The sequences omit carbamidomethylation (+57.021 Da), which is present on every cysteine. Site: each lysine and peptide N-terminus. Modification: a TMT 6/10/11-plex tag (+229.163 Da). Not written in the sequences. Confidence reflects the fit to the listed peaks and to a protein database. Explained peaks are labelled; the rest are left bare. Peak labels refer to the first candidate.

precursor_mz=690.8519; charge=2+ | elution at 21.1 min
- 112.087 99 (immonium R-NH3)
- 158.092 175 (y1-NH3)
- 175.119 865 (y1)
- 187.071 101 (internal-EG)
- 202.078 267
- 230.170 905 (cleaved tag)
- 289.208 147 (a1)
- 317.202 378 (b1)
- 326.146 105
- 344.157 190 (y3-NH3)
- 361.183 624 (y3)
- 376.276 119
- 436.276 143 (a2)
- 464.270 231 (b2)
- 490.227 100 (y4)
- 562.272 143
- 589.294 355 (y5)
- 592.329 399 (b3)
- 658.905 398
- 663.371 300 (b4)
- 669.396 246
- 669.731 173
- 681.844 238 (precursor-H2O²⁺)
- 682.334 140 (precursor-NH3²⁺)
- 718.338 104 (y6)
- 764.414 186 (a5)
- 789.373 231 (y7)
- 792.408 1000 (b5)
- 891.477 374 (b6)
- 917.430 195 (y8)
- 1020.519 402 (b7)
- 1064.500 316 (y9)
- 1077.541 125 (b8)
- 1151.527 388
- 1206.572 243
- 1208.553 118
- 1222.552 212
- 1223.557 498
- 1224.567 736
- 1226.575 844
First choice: SFQAEVEGER (very high, 99%)
PTMs: only the fixed ones
Elemental formula: C56[13C]4H94N15[15N]O21
Precursor error: +0.6 ppm
Explained intensity: 65%
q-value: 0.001
Protein: OsmC family peroxiredoxin (EU348_11915, A0A411DNA5)
Observed mass: 1379.689 Da

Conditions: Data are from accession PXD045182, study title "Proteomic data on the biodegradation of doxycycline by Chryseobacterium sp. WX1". Organism: Chryseobacterium sp. P567. Cells lysed in 8 M urea/1% SDS with sonication, BCA quantified, reduced, alkylated, digested; peptides TMT-labelled, pooled, fractionated by high-pH C18 UPLC; fractions analysed on Orbitrap Exploris 480. Sample conditions: strain: WX1; material: cells; time: 24 h; medium: doxycycline degradation medium. Protease: trypsin. Instrument: Orbitrap Exploris 480 (fragmentation by HCD).